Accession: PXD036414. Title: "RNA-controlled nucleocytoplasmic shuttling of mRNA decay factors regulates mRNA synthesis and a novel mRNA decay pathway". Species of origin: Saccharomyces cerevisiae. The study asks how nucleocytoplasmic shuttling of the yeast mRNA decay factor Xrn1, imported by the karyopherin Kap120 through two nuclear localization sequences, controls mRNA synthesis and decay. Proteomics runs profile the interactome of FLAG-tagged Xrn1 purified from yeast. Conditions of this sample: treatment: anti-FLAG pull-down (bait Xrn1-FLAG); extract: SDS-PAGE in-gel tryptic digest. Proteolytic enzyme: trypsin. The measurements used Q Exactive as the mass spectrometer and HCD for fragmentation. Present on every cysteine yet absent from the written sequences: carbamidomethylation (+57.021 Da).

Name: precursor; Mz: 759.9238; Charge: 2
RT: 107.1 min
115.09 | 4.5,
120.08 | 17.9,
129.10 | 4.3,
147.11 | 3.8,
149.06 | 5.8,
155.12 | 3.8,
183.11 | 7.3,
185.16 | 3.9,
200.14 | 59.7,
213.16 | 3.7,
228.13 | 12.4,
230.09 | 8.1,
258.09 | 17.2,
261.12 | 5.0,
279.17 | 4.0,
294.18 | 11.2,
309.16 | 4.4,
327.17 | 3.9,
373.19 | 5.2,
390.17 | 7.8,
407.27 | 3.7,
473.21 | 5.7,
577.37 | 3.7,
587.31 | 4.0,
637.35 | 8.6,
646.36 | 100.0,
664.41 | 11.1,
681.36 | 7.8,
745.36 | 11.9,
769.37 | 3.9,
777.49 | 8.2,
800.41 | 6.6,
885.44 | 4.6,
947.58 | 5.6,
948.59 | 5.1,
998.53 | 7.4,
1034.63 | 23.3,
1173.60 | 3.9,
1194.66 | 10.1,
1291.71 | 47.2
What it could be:
#1 NIPCSGLLSGLIFK, 0.99
PTMs: only the fixed ones; Calculated monoisotopic mass: 1517.8276 Da; Precursor error: +3.6 ppm; Source protein: Long-chain-fatty-acid--CoA ligase 4 (FAA4, P47912); Position in protein: 400-413; Species: Saccharomyces cerevisiae; Neutral mass: 1517.833 Da
Marked peaks: F immonium 120.08; y(1)-H2O+ 129.10; y(1)+ 147.11; a(2)+ 200.14; b(2)+ 228.13; internal PC-CO 230.09; internal PC 258.09; y(2)+ 294.18; y(3)+ 407.27; y(5)+ 577.37; y(12)-H2O++ 637.35; y(12)++ 646.36; y(6)+ 664.41; y(7)+ 777.49; y(10)+ 1034.63; y(11)+ 1194.66; y(12)+ 1291.71